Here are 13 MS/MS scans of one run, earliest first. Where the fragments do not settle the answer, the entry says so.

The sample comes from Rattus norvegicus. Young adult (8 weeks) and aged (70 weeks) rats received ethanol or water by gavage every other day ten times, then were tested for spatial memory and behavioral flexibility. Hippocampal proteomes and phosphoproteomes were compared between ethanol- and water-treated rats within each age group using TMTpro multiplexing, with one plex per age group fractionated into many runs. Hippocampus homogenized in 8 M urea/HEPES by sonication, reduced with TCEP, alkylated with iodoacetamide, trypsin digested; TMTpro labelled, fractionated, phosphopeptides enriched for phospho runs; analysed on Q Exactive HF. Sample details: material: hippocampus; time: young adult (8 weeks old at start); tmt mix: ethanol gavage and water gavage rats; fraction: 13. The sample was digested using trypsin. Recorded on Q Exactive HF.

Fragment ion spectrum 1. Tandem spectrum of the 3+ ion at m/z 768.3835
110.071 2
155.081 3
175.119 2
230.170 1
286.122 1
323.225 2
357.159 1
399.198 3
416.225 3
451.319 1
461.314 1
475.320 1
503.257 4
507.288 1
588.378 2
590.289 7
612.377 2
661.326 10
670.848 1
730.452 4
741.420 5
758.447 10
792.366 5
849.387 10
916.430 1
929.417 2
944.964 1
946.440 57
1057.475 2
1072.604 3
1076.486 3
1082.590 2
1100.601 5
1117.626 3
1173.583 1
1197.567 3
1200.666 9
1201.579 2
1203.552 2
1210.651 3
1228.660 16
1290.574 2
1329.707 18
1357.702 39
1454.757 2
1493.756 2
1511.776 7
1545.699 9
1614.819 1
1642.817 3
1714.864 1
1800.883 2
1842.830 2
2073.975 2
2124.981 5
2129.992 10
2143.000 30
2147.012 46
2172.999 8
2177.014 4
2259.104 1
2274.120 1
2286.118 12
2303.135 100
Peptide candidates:
#1 (tmtpro)-RPAEPGTSQEPGMASSPSGR [firm, 99%]
Cleavages seen: 13 of 19
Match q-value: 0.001
From protein: ATP-binding cassette sub-family A member 2 (Abca2, Q9ESR9)
Residues whose order the peaks leave open: P2-E4, P5-T7, P17-G19
Ion assignments: 2303.14 is precursor; 946.44 is y10; 1357.70 is b10; 1329.71 is a10; 1228.66 is b9; 758.45 is b4; 849.39 is y9; 661.33 is y7; 1545.70 is y16; 1200.67 is a9; 590.29 is y6; 1511.78 is b12; 1100.60 is b8; 741.42 is b4-NH3; 792.37 is y8; 730.45 is a4; 503.26 is y5; 416.23 is y4; 1072.60 is a8; 399.20 is y4-NH3; 1642.82 is b13; 155.08 is internal PG; 1210.65 is b9-H2O; 1290.57 is y13; 1057.48 is y11-H2O; 1203.55 is y12; 1842.83 is y19; 1082.59 is b8-H2O; 612.38 is b3-NH3; 175.12 is y1; 1493.76 is b12-H2O; 1800.88 is b15; 929.42 is y10-NH3; 1454.76 is b11; 1614.82 is a13; 357.16 is internal PGMA; 286.12 is internal PGM; 461.31 is b1; 507.29 is b7^2+; 670.85 is b10-NH3^2+

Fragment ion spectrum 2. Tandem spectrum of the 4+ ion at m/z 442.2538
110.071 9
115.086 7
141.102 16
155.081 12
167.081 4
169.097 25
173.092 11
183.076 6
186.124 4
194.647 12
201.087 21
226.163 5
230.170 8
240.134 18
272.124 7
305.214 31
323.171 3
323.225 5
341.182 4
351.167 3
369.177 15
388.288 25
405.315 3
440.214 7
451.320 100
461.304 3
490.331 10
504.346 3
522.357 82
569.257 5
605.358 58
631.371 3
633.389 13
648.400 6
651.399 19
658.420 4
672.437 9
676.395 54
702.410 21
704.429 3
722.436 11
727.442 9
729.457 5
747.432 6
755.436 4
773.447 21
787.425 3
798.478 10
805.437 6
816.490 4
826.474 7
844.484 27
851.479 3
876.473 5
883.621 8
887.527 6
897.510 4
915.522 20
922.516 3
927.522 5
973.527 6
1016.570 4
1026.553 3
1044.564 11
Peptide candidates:
#1 K(tmtpro)GDAPAAEAEAK(tmtpro) [good, 90%]
#2 (tmtpro)-KGDAPAAEAEAK(tmtpro) [speculative, 10%]
Cleavages seen: 10 of 11
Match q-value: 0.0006
From protein: Neuromodulin (Gap43, P07936)
Residues whose order the peaks leave open: K1-G2
Ion assignments (first sequence): 451.32 is y1; 522.36 is y2; 605.36 is b3; 676.40 is b4; 305.21 is whole tag; 844.48 is b6; 169.10 is internal AP; 201.09 is internal AE; 773.45 is b5; 915.52 is b7; 651.40 is y3; 240.13 is internal APA; 141.10 is internal AP-CO; 369.18 is internal PAAE; 633.39 is y3-H2O; 722.44 is y4; 1044.56 is b8; 173.09 is internal AE-CO; 490.33 is b2; 440.21 is internal PAAEA; 272.12 is internal AAE; 826.47 is b6-H2O; 183.08 is internal AE-H2O; 887.53 is a7; 648.40 is a4; 226.16 is y1^2+; 569.26 is internal PAAEAE; 816.49 is a6; 755.44 is b5-H2O; 897.51 is b7-H2O; 1016.57 is a8; 405.32 is a1; 504.35 is y2-H2O; 704.43 is y4-H2O; 851.48 is y5; 1026.55 is b8-H2O; 922.52 is y6

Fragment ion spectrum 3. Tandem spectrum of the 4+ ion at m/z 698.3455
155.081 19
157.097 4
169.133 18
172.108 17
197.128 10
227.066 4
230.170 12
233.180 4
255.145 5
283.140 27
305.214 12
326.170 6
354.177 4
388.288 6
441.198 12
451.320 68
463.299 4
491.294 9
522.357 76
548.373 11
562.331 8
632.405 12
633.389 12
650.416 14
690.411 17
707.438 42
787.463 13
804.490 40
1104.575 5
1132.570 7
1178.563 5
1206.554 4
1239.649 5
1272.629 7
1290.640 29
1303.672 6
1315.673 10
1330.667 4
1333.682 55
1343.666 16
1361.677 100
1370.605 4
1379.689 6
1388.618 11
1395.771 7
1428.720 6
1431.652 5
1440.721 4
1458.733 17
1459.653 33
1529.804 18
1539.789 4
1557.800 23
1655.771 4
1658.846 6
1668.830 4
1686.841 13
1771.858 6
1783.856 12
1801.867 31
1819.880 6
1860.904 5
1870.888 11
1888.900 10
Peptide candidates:
#1 (tmtpro)-WAS(ph)SREETGAPVEDSPGQAK(tmtpro) [tentative, 55%]
#2 (tmtpro)-WASS(ph)REETGAPVEDSPGQAK(tmtpro) [tentative, 40%]
From protein: Secretogranin-1 (Chgb, O35314)
Ion assignments (first sequence): 1361.68 is b10-H3PO4; 522.36 is y2; 451.32 is y1; 707.44 is y4; 804.49 is y5; 1459.65 is b10; 1801.87 is b14-H3PO4; 1290.64 is b9-H3PO4; 283.14 is internal PGQ; 1557.80 is b12-H3PO4; 155.08 is internal PG; 169.13 is internal PV-CO; 690.41 is y4-NH3; 1458.73 is b11-H3PO4; 650.42 is y3; 787.46 is y5-NH3; 1686.84 is b13-H3PO4; 632.41 is y3-H2O; 441.20 is internal PVED; 305.21 is whole tag; 633.39 is y3-NH3; 1388.62 is b9; 197.13 is internal PV; 1888.90 is b15-H3PO4; 491.29 is b1; 562.33 is b2; 1132.57 is b7-H3PO4; 326.17 is internal PVE; 1431.65 is a10; 463.30 is a1; 1655.77 is b12; 354.18 is internal PGQA; 1370.61 is b9-H2O

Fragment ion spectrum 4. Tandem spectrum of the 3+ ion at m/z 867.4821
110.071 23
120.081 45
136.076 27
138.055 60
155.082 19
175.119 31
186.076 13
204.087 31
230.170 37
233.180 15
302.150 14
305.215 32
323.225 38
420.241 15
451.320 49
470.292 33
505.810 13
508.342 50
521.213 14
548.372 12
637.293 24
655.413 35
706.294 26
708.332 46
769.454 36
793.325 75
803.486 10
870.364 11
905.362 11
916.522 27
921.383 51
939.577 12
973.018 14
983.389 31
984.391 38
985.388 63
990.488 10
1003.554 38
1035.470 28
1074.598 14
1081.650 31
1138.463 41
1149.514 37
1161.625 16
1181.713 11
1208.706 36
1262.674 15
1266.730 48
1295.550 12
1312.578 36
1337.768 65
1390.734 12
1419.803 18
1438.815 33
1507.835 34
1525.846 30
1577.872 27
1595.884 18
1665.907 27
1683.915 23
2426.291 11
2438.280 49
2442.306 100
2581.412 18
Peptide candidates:
#1 (tmtpro)-K(tmtpro)SDAAQGATSASFNFGK(tmtpro) picked at isotope +1 [firm, 99%]
Cleavages seen: 14 of 16
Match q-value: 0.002
From protein: Nuclear pore complex protein Nup50 (Nup50, O08587)
Residues whose order the peaks leave open: K1-D3
Ion assignments: 1337.77 is b8; 508.34 is y2; 451.32 is y1; 1266.73 is b7; 120.08 is immonium F; 1003.55 is y6; 769.45 is y4; 655.41 is y3; 1507.84 is b10-H2O; 1438.82 is b9; 470.29 is b3^2+; 305.22 is whole tag; 1081.65 is b5; 1525.85 is b10; 1665.91 is b12-H2O; 916.52 is y5; 1683.92 is b12; 1161.63 is y8; 1262.67 is y9; 973.02 is b14^2+; 1074.60 is y7; 505.81 is b4^2+; 1390.73 is y11; 939.58 is b3

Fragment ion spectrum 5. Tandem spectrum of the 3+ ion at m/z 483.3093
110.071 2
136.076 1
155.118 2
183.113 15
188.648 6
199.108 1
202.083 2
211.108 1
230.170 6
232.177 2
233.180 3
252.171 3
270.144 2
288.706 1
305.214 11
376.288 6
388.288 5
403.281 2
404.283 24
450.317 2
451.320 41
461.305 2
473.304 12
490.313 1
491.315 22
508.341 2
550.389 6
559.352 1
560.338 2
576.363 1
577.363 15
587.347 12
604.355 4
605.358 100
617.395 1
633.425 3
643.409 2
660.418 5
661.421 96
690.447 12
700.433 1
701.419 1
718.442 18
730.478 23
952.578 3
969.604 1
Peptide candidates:
#1 (tmtpro)-VSNLPT(-h2o)VK(tmtpro) [good, 90%]
Cleavages seen: 7 of 7
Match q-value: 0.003
Residues whose order the peaks leave open: none
Ion assignments: 605.36 is b3; 451.32 is y1; 404.28 is b1; 730.48 is y4; 491.32 is b2; 718.44 is b4; 183.11 is internal T(-h2o)V; 577.36 is a3; 690.45 is a4; 587.35 is b3-H2O; 473.30 is b2-H2O; 305.21 is whole tag; 376.29 is a1; 550.39 is y2; 633.43 is y3; 155.12 is internal T(-h2o)V-CO; 202.08 is internal SN; 700.43 is b4-H2O; 701.42 is b4-NH3

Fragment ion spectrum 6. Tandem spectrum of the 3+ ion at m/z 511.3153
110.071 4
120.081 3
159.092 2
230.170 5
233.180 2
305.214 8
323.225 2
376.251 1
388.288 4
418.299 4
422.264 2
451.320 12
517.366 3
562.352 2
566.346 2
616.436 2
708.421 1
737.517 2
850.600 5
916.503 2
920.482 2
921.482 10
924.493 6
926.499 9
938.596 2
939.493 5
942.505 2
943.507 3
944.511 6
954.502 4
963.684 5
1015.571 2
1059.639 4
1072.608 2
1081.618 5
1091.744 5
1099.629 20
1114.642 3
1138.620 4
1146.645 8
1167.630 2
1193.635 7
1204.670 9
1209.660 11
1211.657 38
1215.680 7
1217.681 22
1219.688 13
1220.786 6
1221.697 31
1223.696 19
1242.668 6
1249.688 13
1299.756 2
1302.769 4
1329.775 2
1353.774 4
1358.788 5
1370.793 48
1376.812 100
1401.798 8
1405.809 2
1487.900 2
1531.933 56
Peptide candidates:
#1 (tmtpro)-LVVTNLDK(tmtpro) with a sodium ion in place of a proton (+21.982 Da) (unlocalised) [speculative, 35%]
#2 something else [fair, 65%]
Ion assignments: 1531.93 is precursor; 451.32 is y1; 305.21 is whole tag; 1081.62 is b7; 418.30 is b1; 1114.64 is y7; 517.37 is b2; 1015.57 is y6; 616.44 is b3; 916.50 is y5

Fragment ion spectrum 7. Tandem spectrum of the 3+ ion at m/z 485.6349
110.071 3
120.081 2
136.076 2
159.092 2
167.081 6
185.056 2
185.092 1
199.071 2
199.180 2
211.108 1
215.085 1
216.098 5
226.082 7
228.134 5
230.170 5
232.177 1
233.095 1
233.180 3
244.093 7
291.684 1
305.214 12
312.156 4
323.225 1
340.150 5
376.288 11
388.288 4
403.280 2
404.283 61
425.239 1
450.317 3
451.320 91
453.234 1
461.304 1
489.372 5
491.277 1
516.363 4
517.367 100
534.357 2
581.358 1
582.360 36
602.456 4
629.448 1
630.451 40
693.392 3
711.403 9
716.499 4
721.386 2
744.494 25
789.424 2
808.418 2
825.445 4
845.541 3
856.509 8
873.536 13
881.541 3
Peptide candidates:
#1 (tmtpro)-VLLNEMK(tmtpro) [firm, 99%]
Cleavages seen: 6 of 6
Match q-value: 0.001
From protein: AMP deaminase 2 (Ampd2, Q02356)
Residues whose order the peaks leave open: none
Ion assignments: 517.37 is b2; 451.32 is y1; 404.28 is b1; 630.45 is b3; 582.36 is y2; 744.49 is b4; 873.54 is b5; 305.21 is whole tag; 376.29 is a1; 711.40 is y3; 856.51 is b5-NH3; 226.08 is internal NE-H2O; 244.09 is internal NE; 216.10 is internal NE-CO; 489.37 is a2; 228.13 is internal LN; 602.46 is a3; 825.45 is y4; 716.50 is a4; 693.39 is y3-H2O; 845.54 is a5; 808.42 is y4-NH3; 291.68 is y2^2+

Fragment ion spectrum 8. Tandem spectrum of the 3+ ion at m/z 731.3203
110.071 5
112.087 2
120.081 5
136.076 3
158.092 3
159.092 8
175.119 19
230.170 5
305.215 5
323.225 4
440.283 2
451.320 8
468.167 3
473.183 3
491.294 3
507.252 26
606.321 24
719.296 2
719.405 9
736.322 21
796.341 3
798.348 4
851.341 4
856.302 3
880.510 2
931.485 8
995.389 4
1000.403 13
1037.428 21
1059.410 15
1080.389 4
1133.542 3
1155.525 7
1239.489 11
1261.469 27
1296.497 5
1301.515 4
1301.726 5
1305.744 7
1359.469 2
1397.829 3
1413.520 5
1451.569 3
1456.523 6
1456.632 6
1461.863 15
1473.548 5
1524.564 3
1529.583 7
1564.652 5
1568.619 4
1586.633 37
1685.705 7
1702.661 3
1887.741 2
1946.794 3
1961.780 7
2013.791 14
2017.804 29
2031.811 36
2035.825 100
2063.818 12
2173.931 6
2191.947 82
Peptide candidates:
#1 (tmtpro)-WDLPDSDWDNDSSSAR with a sodium ion in place of a proton (+21.982 Da); the site is not settled [good, 90%]
From protein: Spectrin beta chain, non-erythrocytic 2 (Sptbn2, Q9QWN8)
Ion assignments: 2191.95 is precursor; 1586.63 is y14; 507.25 is y5; 606.32 is b2; 736.32 is y7; 1037.43 is y9; 175.12 is y1; 1239.49 is y11; 719.41 is b3; 159.09 is immonium W; 1685.71 is b11; 1155.53 is b7; 1456.52 is y13-NH3; 1456.63 is b9; 1473.55 is y13; 305.22 is whole tag; 1568.62 is y14-H2O; 158.09 is y1-NH3; 491.29 is b1; 1946.79 is b14; 1359.47 is y12-NH3; 112.09 is immonium R-NH3; 719.30 is y7-NH3

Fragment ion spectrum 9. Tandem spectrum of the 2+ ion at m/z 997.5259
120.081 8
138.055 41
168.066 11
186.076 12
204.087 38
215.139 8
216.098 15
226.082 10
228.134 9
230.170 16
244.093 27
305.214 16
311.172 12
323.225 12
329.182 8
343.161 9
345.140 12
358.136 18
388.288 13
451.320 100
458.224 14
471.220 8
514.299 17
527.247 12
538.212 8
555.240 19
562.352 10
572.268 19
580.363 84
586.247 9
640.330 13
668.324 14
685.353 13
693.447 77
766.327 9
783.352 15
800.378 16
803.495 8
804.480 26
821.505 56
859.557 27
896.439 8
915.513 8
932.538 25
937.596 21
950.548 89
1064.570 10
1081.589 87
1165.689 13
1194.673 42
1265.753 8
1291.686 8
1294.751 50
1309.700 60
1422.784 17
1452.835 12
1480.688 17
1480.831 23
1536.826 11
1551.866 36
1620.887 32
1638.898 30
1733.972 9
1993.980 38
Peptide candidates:
#1 LTNENLDLMEQLEK(tmtpro) [firm, 99%]
Cleavages seen: 12 of 13
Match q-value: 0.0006
From protein: Unconventional myosin-Va (Myo5a, Q9QYF3)
Residues whose order the peaks leave open: L1-T2
Ion assignments: 451.32 is y1; 950.55 is y5; 1081.59 is y6; 580.36 is y2; 693.45 is y3; 1309.70 is y8; 821.51 is y4; 1194.67 is y7; 244.09 is internal NE; 804.48 is y4-NH3; 932.54 is y5-H2O; 555.24 is b5-NH3; 572.27 is b5; 358.14 is internal NEN; 1422.78 is y9; 800.38 is b7; 305.21 is whole tag; 783.35 is b7-NH3; 216.10 is internal TN; 458.22 is b4; 668.32 is b6-NH3; 685.35 is b6; 311.17 is b3-H2O; 345.14 is internal TNE; 1536.83 is y10; 1064.57 is y6-NH3; 562.35 is y2-H2O; 226.08 is internal NE-H2O; 228.13 is internal NL; 343.16 is internal NLD; 471.22 is internal NENL; 215.14 is b2; 803.50 is y4-H2O; 1291.69 is y8-H2O; 329.18 is b3; 896.44 is b8-NH3

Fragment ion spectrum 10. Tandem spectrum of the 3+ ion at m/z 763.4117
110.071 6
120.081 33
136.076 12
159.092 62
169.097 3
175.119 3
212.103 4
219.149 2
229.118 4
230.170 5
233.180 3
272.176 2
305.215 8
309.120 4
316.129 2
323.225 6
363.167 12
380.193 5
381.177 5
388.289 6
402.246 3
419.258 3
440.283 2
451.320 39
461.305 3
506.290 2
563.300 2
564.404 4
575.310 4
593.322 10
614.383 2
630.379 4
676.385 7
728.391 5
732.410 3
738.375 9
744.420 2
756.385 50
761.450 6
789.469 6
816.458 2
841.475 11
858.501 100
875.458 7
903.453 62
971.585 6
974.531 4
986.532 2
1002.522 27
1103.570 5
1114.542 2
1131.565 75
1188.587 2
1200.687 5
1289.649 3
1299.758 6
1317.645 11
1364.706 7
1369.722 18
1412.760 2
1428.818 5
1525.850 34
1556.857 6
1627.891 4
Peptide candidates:
#1 (tmtpro)-NSSYFVEWIPNN(-nh3)VK(tmtpro) [fair, 65%]
#2 (tmtpro)-NSSYFVEWIPN(-nh3)NVK(tmtpro) [speculative, 5%]
#3 something else [speculative, 30%]
Ion assignments (first sequence): 858.50 is y5; 1131.57 is b7; 903.45 is b5; 159.09 is immonium W; 756.39 is b4; 451.32 is y1; 120.08 is immonium F; 1002.52 is b6; 136.08 is immonium Y; 841.48 is y5-NH3; 1317.65 is b8; 593.32 is b3; 738.38 is b4-H2O; 305.22 is whole tag; 875.46 is a5; 971.59 is y6; 761.45 is y4; 1103.57 is a7; 728.39 is a4; 974.53 is a6; 630.38 is y3-NH3; 575.31 is b3-H2O; 309.12 is internal PNN(-nh3); 229.12 is internal VE; 212.10 is internal PN; 419.26 is b1; 1289.65 is a8; 506.29 is b2; 744.42 is y4-NH3; 316.13 is internal EW; 1114.54 is b7-NH3

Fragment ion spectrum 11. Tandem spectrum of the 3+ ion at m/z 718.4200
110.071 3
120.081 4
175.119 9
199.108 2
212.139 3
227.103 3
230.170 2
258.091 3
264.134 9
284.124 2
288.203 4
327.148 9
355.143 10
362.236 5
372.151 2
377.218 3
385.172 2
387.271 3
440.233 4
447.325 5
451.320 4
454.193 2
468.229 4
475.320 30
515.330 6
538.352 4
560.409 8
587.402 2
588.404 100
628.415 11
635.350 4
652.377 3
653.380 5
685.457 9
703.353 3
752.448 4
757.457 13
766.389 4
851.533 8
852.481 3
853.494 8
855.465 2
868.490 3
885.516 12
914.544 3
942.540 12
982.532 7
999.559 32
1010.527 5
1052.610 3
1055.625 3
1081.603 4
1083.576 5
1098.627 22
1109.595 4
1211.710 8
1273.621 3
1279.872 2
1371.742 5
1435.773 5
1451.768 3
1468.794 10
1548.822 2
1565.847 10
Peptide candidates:
#1 (tmtpro)-GLLPPC(cam)IVNQEIQVLR [firm, 99%]
Cleavages seen: 15 of 15
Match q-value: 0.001
From protein: NADP-dependent malic enzyme (Me1, P13697)
Residues whose order the peaks leave open: none
Ion assignments: 588.40 is b3; 999.56 is y8; 475.32 is b2; 1098.63 is y9; 757.46 is y6; 942.54 is b6; 885.52 is y7; 628.42 is y5; 1468.79 is y12; 1565.85 is y13; 355.14 is internal PPC(cam); 685.46 is b4; 175.12 is y1; 1211.71 is y10; 560.41 is a3; 982.53 is y8-NH3; 515.33 is y4; 1371.74 is y11; 447.33 is a2; 362.24 is b1; 1081.60 is y9-NH3; 468.23 is internal LPPC(cam); 288.20 is y2; 868.49 is y7-NH3; 258.09 is internal PC(cam); 1055.63 is b7; 387.27 is y3; 1451.77 is y12-NH3; 914.54 is a6; 1548.82 is y13-NH3; 372.15 is internal NQE

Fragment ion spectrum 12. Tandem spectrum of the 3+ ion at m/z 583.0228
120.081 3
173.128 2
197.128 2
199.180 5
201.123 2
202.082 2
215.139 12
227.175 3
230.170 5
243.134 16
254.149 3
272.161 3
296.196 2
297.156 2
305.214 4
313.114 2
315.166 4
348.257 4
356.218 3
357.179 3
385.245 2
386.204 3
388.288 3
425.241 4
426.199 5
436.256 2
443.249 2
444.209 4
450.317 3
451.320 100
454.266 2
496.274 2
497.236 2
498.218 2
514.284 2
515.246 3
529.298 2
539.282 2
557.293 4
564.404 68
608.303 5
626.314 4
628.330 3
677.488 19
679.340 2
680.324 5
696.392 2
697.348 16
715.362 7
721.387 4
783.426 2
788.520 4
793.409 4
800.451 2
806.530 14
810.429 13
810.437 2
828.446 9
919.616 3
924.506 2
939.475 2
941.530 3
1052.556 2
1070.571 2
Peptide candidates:
#1 IENSLASLLELLK(tmtpro) [firm, 99%]
Cleavages seen: 11 of 12
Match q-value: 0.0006
From protein: N-alpha-acetyltransferase 25, NatB auxiliary subunit (Naa25, Q6QI44)
Residues whose order the peaks leave open: I1-E2
Ion assignments: 451.32 is y1; 564.40 is y2; 677.49 is y3; 243.13 is b2; 697.35 is b7-H2O; 806.53 is y4; 215.14 is a2; 828.45 is b8; 715.36 is b7; 199.18 is internal LL-CO; 426.20 is b4-H2O; 444.21 is b4; 305.21 is whole tag; 557.29 is b5; 315.17 is internal NSL; 788.52 is y4-H2O; 254.15 is internal SLA-H2O; 357.18 is b3; 919.62 is y5; 356.22 is internal LLE; 227.18 is internal LL; 941.53 is b9; 628.33 is b6; 386.20 is internal NSLA; 272.16 is internal SLA; 201.12 is internal SL; 539.28 is b5-H2O; 529.30 is a5; 443.25 is internal SLLE; 173.13 is internal SL-CO; 202.08 is internal NS; 1052.56 is b10-H2O; 924.51 is b9-NH3; 1070.57 is b10; 810.44 is b8-H2O; 385.25 is internal LASL; 297.16 is internal NSL-H2O; 800.45 is a8

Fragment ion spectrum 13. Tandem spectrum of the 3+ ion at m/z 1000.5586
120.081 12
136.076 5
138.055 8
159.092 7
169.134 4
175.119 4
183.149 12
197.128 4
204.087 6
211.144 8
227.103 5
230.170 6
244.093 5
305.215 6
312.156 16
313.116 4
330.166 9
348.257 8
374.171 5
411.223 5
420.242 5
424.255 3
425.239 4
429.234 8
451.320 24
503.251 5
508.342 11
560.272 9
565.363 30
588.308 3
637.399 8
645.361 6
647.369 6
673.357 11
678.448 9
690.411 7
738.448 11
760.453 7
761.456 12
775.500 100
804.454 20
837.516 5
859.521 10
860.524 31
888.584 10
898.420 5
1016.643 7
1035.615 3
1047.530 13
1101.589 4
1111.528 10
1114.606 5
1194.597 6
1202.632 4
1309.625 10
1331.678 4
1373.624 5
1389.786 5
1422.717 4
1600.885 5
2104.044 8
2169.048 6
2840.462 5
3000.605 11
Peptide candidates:
#1 ESLVLPIYEGIPVLNC(cam)WGALPLGGK(tmtpro) [good, 90%]
Cleavages seen: 10 of 24
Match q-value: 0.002
From protein: Actin related protein 10 (Actr10, A0A8I6A8R4)
Residues whose order the peaks leave open: E1-L3, L5-G10, I11-W17, G18-A19
Ion assignments: 775.50 is y5; 565.36 is y3; 451.32 is y1; 312.16 is b3-H2O; 183.15 is internal LP-CO; 673.36 is internal PIYEGI; 508.34 is y2; 888.58 is y6; 560.27 is internal PIYEG; 678.45 is y4; 330.17 is b3; 211.14 is internal LP; 429.23 is b4; 159.09 is immonium W; 1016.64 is y8; 305.22 is whole tag; 136.08 is immonium Y; 411.22 is b4-H2O; 503.25 is internal PIYE; 197.13 is internal PV; 1101.59 is b10; 169.13 is internal PV-CO; 424.26 is internal PVLN